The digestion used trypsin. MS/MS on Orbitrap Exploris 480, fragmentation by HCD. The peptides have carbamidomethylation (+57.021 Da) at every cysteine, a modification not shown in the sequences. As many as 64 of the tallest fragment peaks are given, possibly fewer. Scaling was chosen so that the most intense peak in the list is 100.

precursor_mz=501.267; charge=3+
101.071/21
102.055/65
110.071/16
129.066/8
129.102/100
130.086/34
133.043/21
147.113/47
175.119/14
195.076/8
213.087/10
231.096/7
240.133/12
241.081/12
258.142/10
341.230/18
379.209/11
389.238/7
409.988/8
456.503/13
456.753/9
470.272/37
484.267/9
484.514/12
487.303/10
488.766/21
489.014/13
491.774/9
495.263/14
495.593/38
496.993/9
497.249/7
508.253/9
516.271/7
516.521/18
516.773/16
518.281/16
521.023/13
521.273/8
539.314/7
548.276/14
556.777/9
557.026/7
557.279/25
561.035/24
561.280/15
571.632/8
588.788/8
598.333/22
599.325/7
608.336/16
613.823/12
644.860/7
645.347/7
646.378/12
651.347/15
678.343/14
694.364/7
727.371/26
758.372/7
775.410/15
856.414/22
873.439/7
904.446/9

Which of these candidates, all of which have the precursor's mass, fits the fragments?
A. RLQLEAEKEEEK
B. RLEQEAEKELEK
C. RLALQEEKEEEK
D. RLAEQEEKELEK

Best fit: D
Matched b and y ions: 3 for A, 10 for B, 4 for C and 13 for D.

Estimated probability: 99%
Fragment ions: y1 147.113 | y3 389.238 | y4 518.281 | y5 646.378 | y6 775.410 | b3 341.230 | b4 470.272 | b5 598.333 | b6 727.371 | b7 856.414 | b9(2+) 557.279 | b10(2+) 613.823 | b11(2+) 678.343 | y1-H2O 129.102 | y1-NH3 130.086 | y2-H2O 258.142 | y6-H2O(2+) 379.209 | y8-NH3(2+) 508.253 | b9-H2O(2+) 548.276 | prec-H2O(3+) 495.263 | prec-NH3(3+) 495.593 | imm Q 101.071 | imm E 102.055